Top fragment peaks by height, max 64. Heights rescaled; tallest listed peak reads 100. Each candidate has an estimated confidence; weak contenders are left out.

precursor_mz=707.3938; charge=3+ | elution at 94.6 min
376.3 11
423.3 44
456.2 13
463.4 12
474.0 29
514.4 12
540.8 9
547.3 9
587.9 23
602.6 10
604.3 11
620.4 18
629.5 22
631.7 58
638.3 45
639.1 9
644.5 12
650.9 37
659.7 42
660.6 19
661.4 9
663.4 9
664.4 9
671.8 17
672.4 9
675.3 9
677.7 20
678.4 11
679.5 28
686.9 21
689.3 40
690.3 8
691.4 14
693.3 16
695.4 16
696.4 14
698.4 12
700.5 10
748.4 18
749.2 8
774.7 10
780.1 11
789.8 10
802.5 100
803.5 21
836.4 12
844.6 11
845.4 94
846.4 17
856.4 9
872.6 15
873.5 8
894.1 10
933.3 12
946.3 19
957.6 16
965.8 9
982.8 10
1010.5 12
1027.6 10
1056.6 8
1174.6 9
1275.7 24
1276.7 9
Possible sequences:
  (tmt)-GVLFGVPGAFTPGC(nem)SK(tmt) (prob. 0.99)
Theoretical neutral mass: 2119.1542 Da; Error: +2.5 ppm; Share of listed intensity explained: 50%; Bond coverage: 8 of 15; Protein: Peroxiredoxin-5, mitochondrial (Prdx5, P99029); Protein positions: 83-98; Precursor neutral mass: 2119.160 Da
Explained peaks: 376.3 -> y(1), 423.3 -> y(5)++, 463.4 -> y(2), 514.4 -> b(9)++, 547.3 -> y(7)++, 587.9 -> b(10)++, 638.3 -> b(11)++, 650.9 -> y(10)-H2O++, 659.7 -> y(10)++, 686.9 -> b(12)++, 691.4 -> y(3), 748.4 -> y(4), 749.2 -> y(4) iso1, 802.5 -> b(6), 803.5 -> b(6) iso1, 845.4 -> y(5), 846.4 -> y(5) iso1, 946.3 -> y(6), 1027.6 -> b(9), 1174.6 -> b(10), 1275.7 -> b(11), 1276.7 -> b(11) iso1

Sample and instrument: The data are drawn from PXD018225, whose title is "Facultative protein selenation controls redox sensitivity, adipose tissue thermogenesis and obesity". Derived from Mus musculus. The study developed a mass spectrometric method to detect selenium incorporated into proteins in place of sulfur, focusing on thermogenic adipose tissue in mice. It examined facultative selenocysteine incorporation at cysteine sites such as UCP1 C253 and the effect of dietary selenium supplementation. The proteins were cleaved with trypsin. Acquisition details: instrument LTQ Orbitrap Velos, fragmentation CID. Fragment m/z values are accurate only to about 0.5.